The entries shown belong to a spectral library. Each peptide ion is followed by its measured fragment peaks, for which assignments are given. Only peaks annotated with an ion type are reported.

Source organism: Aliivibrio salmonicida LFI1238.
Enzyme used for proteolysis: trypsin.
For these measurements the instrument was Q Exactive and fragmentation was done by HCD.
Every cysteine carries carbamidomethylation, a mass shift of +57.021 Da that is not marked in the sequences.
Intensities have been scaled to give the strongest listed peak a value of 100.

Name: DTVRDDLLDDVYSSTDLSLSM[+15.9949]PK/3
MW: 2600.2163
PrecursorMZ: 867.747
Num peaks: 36
201.12 8 internal-TV
223.11 7 internal-YS-CO
226.15 8 y2-H2O
229.12 7 internal-DL
244.17 36 y2
251.10 7 internal-YS
327.20 10 y3-CH4SO
344.14 11 internal-DDL
391.20 21 y3
414.23 9 y4-CH4SO
464.74 6 b8²⁺
478.23 20 y4
527.32 7 y5-CH4SO
579.77 9 b10²⁺
591.32 11 y5
614.35 13 y6-CH4SO
678.35 24 y6
702.30 20 b6
727.43 7 y7-CH4SO
791.43 14 y7
815.39 38 b7
842.46 9 y8-CH4SO
843.47 9 y8-CH4SO M+1
906.45 11 y8
928.47 17 b8
1007.51 11 y9
1030.54 11 y10-CH4SO
1043.50 22 b9
1094.54 14 y10
1117.57 12 y11-CH4SO
1158.53 100 b10
1181.57 17 y11
1257.60 44 b11
1280.64 9 y12-CH4SO
1344.63 11 y12
1420.66 11 b12
Match confidence: very high, 99%

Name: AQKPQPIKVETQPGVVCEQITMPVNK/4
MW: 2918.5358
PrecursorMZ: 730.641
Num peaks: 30
226.12 17 internal-PQ
226.15 9 internal-KP
244.13 8 y2-NH3
254.15 12 internal-PGV
260.11 9 internal-VC
261.16 33 y2
262.09 5 internal-CE-CO
290.08 15 internal-CE
311.17 15 b3-NH3
328.20 6 b3
353.22 7 internal-PGVV
418.14 14 internal-CEQ
439.27 6 y4-H2O
440.25 8 y4-NH3
457.28 100 y4
553.31 11 b5
588.32 21 y5
674.88 19 b12²⁺
689.36 47 y6
751.92 16 b14²⁺
763.45 7 b7
801.45 24 b15²⁺
802.45 34 y7
850.99 16 b16²⁺
913.48 5 y8-NH3
930.51 7 y8
931.51 8 y8 M+1
1059.55 14 y9
1219.58 8 y10
1348.76 13 b12
Match confidence: very high, 99%

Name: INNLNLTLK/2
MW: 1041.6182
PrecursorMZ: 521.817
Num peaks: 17
74.06 2 imm T
84.08 9 imm K-NH3
86.10 100 imm L/I
87.06 4 imm N
129.10 12 y1-H2O
130.09 6 y1-NH3
147.11 10 y1
200.14 7 a2
211.11 4 b2-NH3
228.13 11 b2
260.20 3 y2
342.18 3 b3
361.24 3 y3
588.37 3 y5
701.46 1 y6
815.50 3 y7
929.54 2 y8
Match confidence: very high, 99%

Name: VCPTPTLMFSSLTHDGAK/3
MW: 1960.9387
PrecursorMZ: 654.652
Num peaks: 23
147.11 27 y1
171.11 76 internal-PT-CO
181.10 70 internal-PT-H2O
199.11 91 internal-PT
201.12 18 y2-NH3
215.14 16 internal-TL
232.11 44 a2
260.11 100 b2
275.17 40 y3
294.18 56 internal-PTL-H2O
312.19 51 internal-PTL
390.20 23 y4
443.23 23 internal-PTLM
527.26 36 y5
628.31 46 y6
741.39 16 y7
752.88 60 y14²⁺
828.42 40 y8
915.45 78 y9
1062.52 93 y10
1193.56 63 y11
1306.65 23 y12
1504.75 25 y14
Match confidence: very high, 99%

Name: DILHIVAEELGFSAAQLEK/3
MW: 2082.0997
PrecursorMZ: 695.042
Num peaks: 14
147.11 62 y1
201.12 100 a2
229.12 49 b2
230.11 59 internal-SAA
479.26 61 b4
558.31 42 b10-H2O²⁺
588.34 35 y5
592.34 68 b5
691.41 61 b6
746.41 99 y7
891.49 51 b8
950.50 57 y9
1020.54 81 b9
1190.64 36 b11
Match confidence: very high, 99%